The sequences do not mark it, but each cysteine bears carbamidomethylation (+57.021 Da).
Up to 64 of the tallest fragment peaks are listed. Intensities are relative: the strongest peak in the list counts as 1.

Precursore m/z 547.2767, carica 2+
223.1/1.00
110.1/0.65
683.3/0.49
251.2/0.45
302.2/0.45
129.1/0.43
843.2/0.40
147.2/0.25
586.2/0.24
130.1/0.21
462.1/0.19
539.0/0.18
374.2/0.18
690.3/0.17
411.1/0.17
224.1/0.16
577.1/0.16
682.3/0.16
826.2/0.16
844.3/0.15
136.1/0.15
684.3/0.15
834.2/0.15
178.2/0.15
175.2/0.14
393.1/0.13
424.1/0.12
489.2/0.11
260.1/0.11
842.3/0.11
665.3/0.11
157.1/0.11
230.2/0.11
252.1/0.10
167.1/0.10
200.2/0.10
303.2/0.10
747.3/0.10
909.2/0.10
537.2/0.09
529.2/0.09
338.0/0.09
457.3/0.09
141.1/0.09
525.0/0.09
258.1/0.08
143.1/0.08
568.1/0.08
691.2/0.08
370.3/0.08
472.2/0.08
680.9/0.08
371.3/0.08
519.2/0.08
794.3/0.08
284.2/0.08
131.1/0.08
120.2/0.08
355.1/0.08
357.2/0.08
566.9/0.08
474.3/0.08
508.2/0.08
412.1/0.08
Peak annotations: 147.2 -> y1 +K, 260.1 -> y2 +L, 374.2 -> y3 +N, 489.2 -> y4 +N[Deamidated], 586.2 -> y5 +P, 683.3 -> y6 +P, 843.2 -> y7 +C, 251.2 -> b2 +HI, 411.1 -> b3 +C, 508.2 -> b4 +P, 834.2 -> b7 +PN[Deamidated]N, 474.3 -> b8++ +L, 129.1 -> y1-H2O, 357.2 -> y3-NH3, 472.2 -> y4-NH3, 393.1 -> b3-H2O, 223.1 -> a2, 684.3 -> y6 isotope, 844.3 -> y7 isotope
Proposed sequence: HICPPN[Deamidated]NLK
Match confidence: 95%
Chemical formula: C47H76N14O14S
Precursor error: +0.2 ppm
Share of listed intensity explained: 45%
Bond coverage: 7 of 8
Measured neutral mass: 1092.539 Da

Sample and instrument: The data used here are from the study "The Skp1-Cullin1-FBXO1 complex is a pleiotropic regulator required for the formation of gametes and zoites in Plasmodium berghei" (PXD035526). This sample is of Plasmodium berghei anka origin. Formaldehyde-fixed parasites lysed in RIPA, anti-HA magnetic bead immunoprecipitation, on-bead urea reduction/alkylation and trypsin digestion, C18 desalting; nanoLC-ESI-MS/MS DDA on Q Exactive Plus or Orbitrap Fusion Lumos, 90 min C18 gradient. Fragment masses are of low resolution, good to about 0.5 m/z.